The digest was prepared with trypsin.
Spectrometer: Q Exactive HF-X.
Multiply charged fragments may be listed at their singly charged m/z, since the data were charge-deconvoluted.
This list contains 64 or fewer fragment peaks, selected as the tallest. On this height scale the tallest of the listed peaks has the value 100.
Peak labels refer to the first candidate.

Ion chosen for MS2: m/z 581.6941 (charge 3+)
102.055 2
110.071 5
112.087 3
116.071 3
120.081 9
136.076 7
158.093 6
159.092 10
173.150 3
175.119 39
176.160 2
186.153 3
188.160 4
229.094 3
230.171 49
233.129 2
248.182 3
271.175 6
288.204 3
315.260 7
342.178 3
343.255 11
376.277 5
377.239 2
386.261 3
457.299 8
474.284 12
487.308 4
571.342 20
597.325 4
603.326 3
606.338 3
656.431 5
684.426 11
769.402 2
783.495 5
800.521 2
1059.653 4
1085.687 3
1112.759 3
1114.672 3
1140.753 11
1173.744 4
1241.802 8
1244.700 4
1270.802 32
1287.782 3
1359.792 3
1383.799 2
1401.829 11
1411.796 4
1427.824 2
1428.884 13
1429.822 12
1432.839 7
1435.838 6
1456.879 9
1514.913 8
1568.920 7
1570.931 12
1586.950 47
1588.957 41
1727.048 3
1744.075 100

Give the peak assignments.
175.119 (y1); 288.204 (y2); 474.284 (y3); 603.326 (y4); 1059.653 (y6); 343.255 (b1); 457.299 (b2); 571.342 (b3); 684.426 (b4); 783.495 (b5); 1140.753 (b6); 158.093 (y1-17); 271.175 (y2-17); 1383.799 (y9-17); 315.260 (a1); 656.431 (a4); 1112.759 (a6); 342.178 (int(NNL)); 102.055 (immonium E); 112.087 (immonium R-17); 159.092 (immonium W); 230.171 (cleaved tag)

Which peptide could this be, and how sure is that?
(+229.16)-LNNLVK(+229.16)EWIR
Conf.: secure, 99%

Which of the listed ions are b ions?
b1, b2, b3, b4, b5 and b6.

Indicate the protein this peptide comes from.
Poly(A) polymerase alpha (PAPOLA, P51003), residues 68 to 77 (shared; other genes: 1).